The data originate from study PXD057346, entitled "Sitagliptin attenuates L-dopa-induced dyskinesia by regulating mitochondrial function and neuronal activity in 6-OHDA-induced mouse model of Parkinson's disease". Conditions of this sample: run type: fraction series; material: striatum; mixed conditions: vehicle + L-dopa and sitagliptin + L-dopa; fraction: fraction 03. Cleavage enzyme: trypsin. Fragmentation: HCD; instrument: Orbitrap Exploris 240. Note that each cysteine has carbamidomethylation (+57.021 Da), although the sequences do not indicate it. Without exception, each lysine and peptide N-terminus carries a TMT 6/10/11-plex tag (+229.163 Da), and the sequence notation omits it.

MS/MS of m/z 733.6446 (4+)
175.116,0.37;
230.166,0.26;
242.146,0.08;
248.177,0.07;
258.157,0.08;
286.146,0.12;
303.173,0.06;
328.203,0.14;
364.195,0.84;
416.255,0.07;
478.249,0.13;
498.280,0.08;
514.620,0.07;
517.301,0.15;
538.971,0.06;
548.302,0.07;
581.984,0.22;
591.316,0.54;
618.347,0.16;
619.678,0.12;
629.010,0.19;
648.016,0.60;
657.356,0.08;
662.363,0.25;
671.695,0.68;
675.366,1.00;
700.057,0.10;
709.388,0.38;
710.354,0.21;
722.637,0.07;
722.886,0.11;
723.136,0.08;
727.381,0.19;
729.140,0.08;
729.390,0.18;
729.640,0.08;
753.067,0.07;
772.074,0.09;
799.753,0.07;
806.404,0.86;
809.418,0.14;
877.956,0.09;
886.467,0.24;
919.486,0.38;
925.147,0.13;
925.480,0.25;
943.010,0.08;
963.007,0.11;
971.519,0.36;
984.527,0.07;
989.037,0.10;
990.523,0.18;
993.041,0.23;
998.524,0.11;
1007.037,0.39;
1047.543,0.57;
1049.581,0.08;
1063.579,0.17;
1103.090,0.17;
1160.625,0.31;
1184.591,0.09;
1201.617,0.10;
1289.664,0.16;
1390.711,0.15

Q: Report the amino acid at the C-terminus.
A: R, arginine.

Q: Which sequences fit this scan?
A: ERPDVETQKTELGALMGTTLQR
Confidence: 0.99

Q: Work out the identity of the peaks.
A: 175.116 -> y1 | 230.166 -> cleaved tag | 242.146 -> internal LQ | 258.157 -> b2++ | 286.146 -> y2-NH3 | 303.173 -> y2 | 364.195 -> b4++ | 416.255 -> y3 | 478.249 -> b6++ | 498.280 -> b2-NH3 | 514.620 -> b9+++ | 517.301 -> y4 | 548.302 -> b10+++ | 591.316 -> b11+++ | 618.347 -> y5 | 629.010 -> b12+++ | 648.016 -> b13+++ | 657.356 -> y6-H2O | 671.695 -> b14+++ | 675.366 -> y6 | 709.388 -> b15+++ | 710.354 -> b4-NH3 | 727.381 -> b4 | 729.140 -> precursor-H2O++++ | 729.390 -> precursor-NH3++++ | 729.640 -> precursor-NH3++++ M+1 | 753.067 -> b16+++ | 772.074 -> b17+++ | 806.404 -> y7 | 809.418 -> b5-NH3 | 877.956 -> b11-NH3++ | 886.467 -> b11++ | 919.486 -> y8 | 943.010 -> b12++ | 963.007 -> b13-NH3++ | 971.519 -> b13++ | 989.037 -> y16++ | 990.523 -> y9 | 998.524 -> b14-NH3++ | 1007.037 -> b14++ | 1047.543 -> y10 | 1063.579 -> b15++ | 1103.090 -> y18++ | 1160.625 -> y11 | 1184.591 -> b8 | 1289.664 -> y12 | 1390.711 -> y13